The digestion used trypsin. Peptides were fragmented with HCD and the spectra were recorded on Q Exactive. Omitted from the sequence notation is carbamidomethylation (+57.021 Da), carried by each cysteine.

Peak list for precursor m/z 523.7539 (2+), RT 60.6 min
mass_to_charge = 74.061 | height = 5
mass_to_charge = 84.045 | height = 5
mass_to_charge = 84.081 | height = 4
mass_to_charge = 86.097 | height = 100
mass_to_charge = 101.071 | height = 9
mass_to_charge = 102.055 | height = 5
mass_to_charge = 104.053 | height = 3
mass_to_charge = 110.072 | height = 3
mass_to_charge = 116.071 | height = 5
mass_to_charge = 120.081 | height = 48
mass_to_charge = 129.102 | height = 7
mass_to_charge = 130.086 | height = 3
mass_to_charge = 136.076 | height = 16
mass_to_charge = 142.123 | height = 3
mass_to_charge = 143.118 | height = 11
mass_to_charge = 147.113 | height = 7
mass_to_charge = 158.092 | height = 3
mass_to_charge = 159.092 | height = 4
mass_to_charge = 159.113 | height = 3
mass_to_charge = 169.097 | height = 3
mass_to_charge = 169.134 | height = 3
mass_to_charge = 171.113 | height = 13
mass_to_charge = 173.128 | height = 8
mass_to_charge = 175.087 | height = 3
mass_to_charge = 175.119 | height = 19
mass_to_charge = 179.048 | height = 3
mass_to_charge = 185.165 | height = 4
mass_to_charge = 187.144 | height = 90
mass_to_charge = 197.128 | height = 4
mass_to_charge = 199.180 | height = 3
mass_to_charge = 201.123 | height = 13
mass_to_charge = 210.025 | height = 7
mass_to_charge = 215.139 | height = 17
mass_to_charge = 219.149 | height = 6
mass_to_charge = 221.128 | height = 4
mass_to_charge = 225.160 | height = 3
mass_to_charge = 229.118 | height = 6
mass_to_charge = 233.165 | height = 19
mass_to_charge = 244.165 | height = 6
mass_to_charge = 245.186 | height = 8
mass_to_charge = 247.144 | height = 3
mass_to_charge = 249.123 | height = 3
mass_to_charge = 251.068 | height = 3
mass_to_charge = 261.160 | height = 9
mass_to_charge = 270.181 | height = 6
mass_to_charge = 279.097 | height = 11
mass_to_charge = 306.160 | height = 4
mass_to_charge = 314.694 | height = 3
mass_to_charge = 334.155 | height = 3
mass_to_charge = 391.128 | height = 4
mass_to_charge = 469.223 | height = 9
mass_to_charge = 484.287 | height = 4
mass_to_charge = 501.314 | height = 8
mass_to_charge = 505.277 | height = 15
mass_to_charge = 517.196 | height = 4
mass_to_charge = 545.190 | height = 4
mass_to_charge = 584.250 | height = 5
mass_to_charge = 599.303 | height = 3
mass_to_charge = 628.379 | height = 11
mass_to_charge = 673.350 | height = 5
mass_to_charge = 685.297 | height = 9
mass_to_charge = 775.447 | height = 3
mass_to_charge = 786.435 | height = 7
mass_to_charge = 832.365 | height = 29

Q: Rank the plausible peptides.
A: TIFTDYMR (confidence 99%)

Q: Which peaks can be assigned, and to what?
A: 175.12 is y1, 306.16 is y2, 469.22 is y3, 584.25 is y4, 685.30 is y5, 832.37 is y6, 215.14 is b2, 158.09 is y1-NH3, 197.13 is b2-H2O, 74.06 is a1, 187.14 is a2, 221.13 is int(FT-CO), 233.17 is int(IF-CO), 249.12 is int(FT), 261.16 is int(IF), 279.10 is int(DY), 86.10 is immonium L/I, 104.05 is immonium M, 120.08 is immonium F, 136.08 is immonium Y

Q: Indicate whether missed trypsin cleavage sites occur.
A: The peptide contains none.

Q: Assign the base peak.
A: Ion immonium L/I is the peak at m/z 86.097: the immonium ion of leucine or isoleucine.